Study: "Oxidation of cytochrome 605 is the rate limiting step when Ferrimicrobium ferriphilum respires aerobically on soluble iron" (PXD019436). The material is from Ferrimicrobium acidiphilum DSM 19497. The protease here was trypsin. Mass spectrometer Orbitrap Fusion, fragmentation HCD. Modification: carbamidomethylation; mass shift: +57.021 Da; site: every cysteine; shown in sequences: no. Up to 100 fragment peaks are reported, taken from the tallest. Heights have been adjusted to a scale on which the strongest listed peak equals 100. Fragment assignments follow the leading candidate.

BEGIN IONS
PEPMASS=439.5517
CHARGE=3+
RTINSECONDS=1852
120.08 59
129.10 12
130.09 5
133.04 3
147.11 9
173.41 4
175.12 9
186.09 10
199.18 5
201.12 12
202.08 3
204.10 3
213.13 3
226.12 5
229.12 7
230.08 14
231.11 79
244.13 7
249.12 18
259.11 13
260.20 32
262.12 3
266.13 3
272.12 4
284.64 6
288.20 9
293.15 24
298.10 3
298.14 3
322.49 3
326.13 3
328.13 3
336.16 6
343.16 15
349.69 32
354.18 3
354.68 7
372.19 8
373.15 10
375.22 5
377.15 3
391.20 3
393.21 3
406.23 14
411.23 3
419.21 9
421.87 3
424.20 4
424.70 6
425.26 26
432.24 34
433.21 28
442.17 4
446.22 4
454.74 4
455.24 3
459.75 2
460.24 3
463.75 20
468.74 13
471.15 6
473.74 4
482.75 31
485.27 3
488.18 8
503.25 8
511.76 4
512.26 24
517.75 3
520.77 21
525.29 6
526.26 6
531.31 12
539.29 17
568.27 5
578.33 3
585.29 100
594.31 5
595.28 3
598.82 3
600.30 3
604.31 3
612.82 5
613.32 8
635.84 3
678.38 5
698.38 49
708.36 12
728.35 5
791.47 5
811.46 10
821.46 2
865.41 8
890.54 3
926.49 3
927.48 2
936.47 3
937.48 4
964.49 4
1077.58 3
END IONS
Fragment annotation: immonium F 120.08, immonium C(cam) 133.04, y1 175.12, int(DL-CO) 201.12, int(ND-CO) 202.08, y3++ 213.13, int(DL) 229.12, int(ND) 230.08, a2 249.12, b2-H2O 259.11, int(FN) 262.12, y4-NH3++ 284.64, y2 288.20, y4++ 293.15, int(CH) 298.10, int(NDL) 343.16, y5++ 349.69, b3-H2O 373.15, int(FND) 377.15, y6++ 406.23, y3 425.26, y7-H2O++ 454.74, y7-NH3++ 455.24, y7++ 463.75, b4-H2O 488.18, y8-H2O++ 511.76, y8-NH3++ 512.26, y8++ 520.77, y4-NH3 568.27, y4 585.29, y9++ 594.31, y5 698.38, y6 811.46, y7 926.49
Best match: EFNDLICHLR, near certain, 99%
Modified residues: only the fixed ones; Precursor error: -0.8 ppm; Share of listed intensity explained: 51%; Backbone bonds with an ion: 9 of 9; Protein match: Benzoyl-CoA-dihydrodiol lyase (boxC, A0A0D8FXP5); Position in protein: 296-305; Taxon: Ferrimicrobium acidiphilum; Residues the ladder does not order: none